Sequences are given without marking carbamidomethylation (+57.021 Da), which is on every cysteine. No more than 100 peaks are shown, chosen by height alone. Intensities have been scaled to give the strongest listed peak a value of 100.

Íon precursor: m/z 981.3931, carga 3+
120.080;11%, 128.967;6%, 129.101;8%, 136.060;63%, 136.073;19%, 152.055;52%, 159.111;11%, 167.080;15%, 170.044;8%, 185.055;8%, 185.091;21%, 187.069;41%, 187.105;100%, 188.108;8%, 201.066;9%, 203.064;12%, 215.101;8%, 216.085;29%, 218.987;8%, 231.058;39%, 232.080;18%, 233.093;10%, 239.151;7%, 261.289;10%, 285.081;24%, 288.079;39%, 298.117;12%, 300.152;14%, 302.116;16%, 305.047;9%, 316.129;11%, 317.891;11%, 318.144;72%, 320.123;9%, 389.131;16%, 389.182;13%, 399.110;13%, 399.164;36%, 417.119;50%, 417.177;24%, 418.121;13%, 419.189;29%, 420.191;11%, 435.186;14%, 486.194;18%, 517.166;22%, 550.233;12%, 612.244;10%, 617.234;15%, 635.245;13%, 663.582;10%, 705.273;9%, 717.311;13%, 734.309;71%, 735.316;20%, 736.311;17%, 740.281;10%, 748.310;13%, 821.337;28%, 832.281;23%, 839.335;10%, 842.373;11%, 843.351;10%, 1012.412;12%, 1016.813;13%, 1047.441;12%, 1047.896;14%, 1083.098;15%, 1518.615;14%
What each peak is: -
Candidates, best first: no reliable match
Precursor neutral mass: 2941.157 Da

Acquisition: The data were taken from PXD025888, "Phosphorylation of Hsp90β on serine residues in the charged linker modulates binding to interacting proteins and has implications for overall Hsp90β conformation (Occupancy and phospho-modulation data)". organism=Homo sapiens. The mass spectrometer was Orbitrap Fusion.